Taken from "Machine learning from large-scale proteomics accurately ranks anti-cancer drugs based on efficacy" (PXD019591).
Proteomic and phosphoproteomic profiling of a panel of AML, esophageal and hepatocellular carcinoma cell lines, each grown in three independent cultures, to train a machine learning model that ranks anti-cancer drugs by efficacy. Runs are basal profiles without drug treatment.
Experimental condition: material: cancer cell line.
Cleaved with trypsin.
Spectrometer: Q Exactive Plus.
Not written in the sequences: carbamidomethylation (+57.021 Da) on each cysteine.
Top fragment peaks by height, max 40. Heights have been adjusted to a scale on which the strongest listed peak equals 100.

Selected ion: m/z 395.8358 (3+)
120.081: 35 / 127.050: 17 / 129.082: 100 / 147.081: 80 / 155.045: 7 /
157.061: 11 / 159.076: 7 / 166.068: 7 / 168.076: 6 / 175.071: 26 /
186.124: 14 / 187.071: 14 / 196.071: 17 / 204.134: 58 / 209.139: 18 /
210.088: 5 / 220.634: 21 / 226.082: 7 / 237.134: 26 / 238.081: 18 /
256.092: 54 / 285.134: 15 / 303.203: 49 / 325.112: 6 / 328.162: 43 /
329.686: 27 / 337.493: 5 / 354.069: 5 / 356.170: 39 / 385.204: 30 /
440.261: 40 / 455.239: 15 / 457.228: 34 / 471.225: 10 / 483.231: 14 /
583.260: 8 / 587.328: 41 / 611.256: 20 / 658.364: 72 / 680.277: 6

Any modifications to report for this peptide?
Yes, phosphorylation on S3.

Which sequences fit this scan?
SSS[+79.9663]GEAFHVGK [95%]

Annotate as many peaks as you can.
{"120.081": "F immonium", "157.061": "b2-18", "159.076": "GE-28 internal", "175.071": "b2", "186.124": "y2-18", "187.071": "GE internal", "204.134": "y2", "209.139": "HV-28 internal", "220.634": "y4^2", "237.134": "HV internal", "285.134": "FH internal", "303.203": "y3", "329.686": "y6^2", "354.069": "S[+79.9663]GE internal", "356.170": "AFH internal", "385.204": "y7-18^2", "440.261": "y4", "455.239": "AFHV internal", "457.228": "y9-98^2", "587.328": "y5", "658.364": "y6"}

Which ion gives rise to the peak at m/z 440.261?
m/z 440.261 is identified as y4, representing the last 4 residues (HVGK), charge 1+.

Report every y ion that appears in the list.
y2, y3, y4, y5 and y6.

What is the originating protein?
Alpha-2-HS-glycoprotein (AHSG, P12763, Bos taurus), residues 323 to 333.

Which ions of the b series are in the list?
b2.